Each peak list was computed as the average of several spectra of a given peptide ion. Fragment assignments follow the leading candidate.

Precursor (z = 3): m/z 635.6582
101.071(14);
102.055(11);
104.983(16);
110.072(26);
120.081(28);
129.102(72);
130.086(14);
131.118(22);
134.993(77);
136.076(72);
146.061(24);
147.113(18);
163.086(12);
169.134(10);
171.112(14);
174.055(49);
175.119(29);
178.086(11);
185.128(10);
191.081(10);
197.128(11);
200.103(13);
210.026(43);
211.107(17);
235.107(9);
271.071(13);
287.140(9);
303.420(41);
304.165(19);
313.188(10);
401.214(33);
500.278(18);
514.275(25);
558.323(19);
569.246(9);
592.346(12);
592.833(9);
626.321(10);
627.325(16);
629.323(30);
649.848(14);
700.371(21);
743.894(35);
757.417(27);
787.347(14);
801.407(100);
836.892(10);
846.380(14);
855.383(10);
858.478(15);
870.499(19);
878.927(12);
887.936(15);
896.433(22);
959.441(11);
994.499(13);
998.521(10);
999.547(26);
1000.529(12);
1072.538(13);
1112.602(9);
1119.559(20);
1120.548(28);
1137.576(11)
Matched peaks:
mz,ion
175.119,y1 +R
401.214,y3 +PE
500.278,y4 +V
629.323,y5 +E
757.417,y6 +K
870.499,y7 +L
999.547,y8 +E
592.346,y10++ +AL
649.848,y11++ +D
700.371,y12++ +T
743.894,y13++ +S
896.433,y15++ +W(+3.99)D
304.165,b2 +IW(+3.99)
801.407,b14++
287.140,y2-NH3
887.936,y15-NH3++
102.055,E immonium
Proposed peptides:
1. IW(+3.99)DSTDALELKEVPER [99%]
PTMs: oxidation to kynurenine on W2 | Theoretical neutral mass: 1903.9527 Da | Stretches of unproven order: A7-L8

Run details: Sample: Escherichia coli. Acquired with HCD fragmentation.